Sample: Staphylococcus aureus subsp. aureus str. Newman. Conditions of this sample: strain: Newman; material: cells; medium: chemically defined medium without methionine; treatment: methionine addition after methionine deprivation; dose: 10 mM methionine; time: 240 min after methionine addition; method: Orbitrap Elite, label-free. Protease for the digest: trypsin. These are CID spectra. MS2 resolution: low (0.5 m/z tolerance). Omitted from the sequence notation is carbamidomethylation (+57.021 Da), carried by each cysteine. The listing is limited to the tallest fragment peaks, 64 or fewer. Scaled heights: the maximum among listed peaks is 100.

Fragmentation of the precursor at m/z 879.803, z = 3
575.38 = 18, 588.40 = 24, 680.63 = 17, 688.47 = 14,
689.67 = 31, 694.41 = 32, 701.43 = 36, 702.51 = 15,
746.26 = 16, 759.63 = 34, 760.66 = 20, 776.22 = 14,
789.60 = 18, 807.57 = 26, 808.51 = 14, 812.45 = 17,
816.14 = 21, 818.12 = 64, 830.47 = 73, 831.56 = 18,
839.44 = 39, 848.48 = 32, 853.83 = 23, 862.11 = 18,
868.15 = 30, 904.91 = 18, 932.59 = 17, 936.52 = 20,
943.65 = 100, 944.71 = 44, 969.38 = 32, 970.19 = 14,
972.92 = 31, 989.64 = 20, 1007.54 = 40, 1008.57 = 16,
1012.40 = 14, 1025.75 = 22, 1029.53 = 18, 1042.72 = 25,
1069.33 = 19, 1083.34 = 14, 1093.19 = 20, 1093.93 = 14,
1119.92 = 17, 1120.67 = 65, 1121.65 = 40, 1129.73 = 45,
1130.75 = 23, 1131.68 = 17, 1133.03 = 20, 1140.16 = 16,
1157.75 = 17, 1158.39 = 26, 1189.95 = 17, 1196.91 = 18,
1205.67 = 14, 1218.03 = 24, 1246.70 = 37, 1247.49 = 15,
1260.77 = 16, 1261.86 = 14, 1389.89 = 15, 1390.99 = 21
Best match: AN(+0.98)HEQIIEAIKEMSVLELNDLVK
Reliability: more likely than not, 80%
Could also be: ANHEQ(+0.98)IIEAIKEMSVLELNDLVK [less likely, 10%]
Species: Staphylococcus aureus
Annotated peaks (best match): y5 = 588.40; b12^2 = 689.67; b6 = 694.41; y6 = 701.43; y6 13C = 702.51; y13^2 = 759.63; y14^2 = 816.14; y21^3 = 818.12; y7 = 830.47; y7 13C = 831.56; b8 = 936.52; y8 = 943.65; y8 13C = 944.71; b17^2 = 969.38; y17^2 = 972.92; b9 = 1007.54; b9 13C = 1008.57; b18^2 or y9-NH3 = 1025.75; y9 = 1042.72; y19^2 = 1093.19; b10 = 1120.67; b10 13C = 1121.65; y10 = 1129.73; y10 13C = 1130.75; b20^2 = 1140.16; y20^2 = 1157.75; b21^2 = 1196.91; y11 = 1260.77; y11 13C = 1261.86; y12 = 1389.89